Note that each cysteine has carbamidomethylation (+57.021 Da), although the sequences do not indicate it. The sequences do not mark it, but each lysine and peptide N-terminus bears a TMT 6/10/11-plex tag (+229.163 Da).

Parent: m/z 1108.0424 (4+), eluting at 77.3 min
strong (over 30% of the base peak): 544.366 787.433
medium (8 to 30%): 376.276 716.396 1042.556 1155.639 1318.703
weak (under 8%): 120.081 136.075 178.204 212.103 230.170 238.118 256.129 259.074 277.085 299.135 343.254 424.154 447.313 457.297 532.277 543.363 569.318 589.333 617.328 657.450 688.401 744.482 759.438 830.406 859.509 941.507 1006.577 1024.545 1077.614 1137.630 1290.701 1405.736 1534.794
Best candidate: INCVAPGTIYSQTAVDNYGEM[+15.9949]GQTLFEM[+15.9949]AFDSIPAK (near certain, 99%)
Elemental formula: C189[13C]8H304N44[15N]2O63S3
Calculated mass: 4428.1370 Da
Error: +0.8 ppm
Matched intensity: 95%
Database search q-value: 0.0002
Source protein: Peroxisomal trans-2-enoyl-CoA reductase (Pecr, Q99MZ7)
Position in protein: 196-231
Species: Mus musculus
Neutral mass: 4428.140 Da
Order not shown by the fragments: P6-G7, Q12-M28
Interpreted peaks: 544.366 (y3); 787.433 (b5); 376.276 (y1); 716.396 (b4); 1155.639 (b9); 1042.556 (b8); 1318.703 (b10); 744.482 (y5); 617.328 (b3); 859.509 (y6); 1024.545 (b8-H2O); 1006.577 (y7); 657.450 (y4); 447.313 (y2); 230.170 (cleaved tag); 238.118 (int(PGT-H2O)); 688.401 (a4); 136.075 (immonium Y); 1405.736 (b11); 759.438 (a5); 256.129 (int(PGT)); 941.507 (b7); 457.297 (b2); 1077.614 (y8); 120.081 (immonium F); 259.074 (int(EM[+15.9949]-H2O)); 1137.630 (b9-H2O); 424.154 (int(FEM[+15.9949])); 277.085 (int(EM[+15.9949])); 343.254 (b1); 1290.701 (a10); 532.277 (int(PGTIY)); 589.333 (a3)

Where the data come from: Sample source (organism): Mus musculus. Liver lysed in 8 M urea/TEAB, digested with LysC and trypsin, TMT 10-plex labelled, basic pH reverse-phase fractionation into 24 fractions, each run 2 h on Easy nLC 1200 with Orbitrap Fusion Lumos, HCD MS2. Conditions of this sample: run type: fraction series; material: liver; genotype: Hlcs floxed; time: 24 h fasted; tmt mix: eGFP-injected control and iCre-injected Hlcs liver knockout; fraction: 7. Digestion: trypsin. Spectra were recorded on Orbitrap Fusion Lumos using HCD fragmentation.